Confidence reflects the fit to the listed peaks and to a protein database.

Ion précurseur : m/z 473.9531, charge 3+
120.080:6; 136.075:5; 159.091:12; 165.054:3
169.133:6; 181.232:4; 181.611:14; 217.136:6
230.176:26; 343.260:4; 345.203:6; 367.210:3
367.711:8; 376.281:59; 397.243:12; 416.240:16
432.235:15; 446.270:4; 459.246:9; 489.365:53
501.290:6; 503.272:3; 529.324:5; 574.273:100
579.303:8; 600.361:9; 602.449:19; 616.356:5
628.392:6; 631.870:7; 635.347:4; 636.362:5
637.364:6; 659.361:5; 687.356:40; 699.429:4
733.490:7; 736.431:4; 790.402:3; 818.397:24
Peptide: (+229.16)-DNDIMLIK(+229.16)
Posterior probability: 99%
Alternative assignments: none close
Modifications: a TMT 6/10/11-plex tag on the N-terminus and a TMT 6/10/11-plex tag on K8
Formula: C57[13C]8H112N12[15N]2O18S
Calculated monoisotopic mass: 1418.8209 Da
Precursor mass error: +11.7 ppm
Explained intensity: 61%
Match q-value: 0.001
Protein match: Trypsin (P00761)
Measured neutral mass: 1418.837 Da
Termini: one end was not made by the enzyme
Order not shown by the fragments: none
Marked peaks:
| m/z | ion |
|---|---|
| 345.20 | b1 |
| 376.28 | y1 |
| 459.25 | b2 |
| 489.37 | y2 |
| 529.32 | y7-H2O++ |
| 574.27 | b3 |
| 602.45 | y3 |
| 659.36 | a4 |
| 687.36 | b4 |
| 733.49 | y4 |
| 790.40 | a5 |
| 818.40 | b5 |

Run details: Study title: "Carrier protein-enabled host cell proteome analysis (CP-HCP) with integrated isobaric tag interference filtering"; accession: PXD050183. Source organism: Escherichia coli. The sample: strain: DH5-alpha; material: cell lysate digest; medium: LB broth. Enzymatic digestion was performed using trypsin. Note that the data were acquired on Orbitrap Fusion with HCD fragmentation.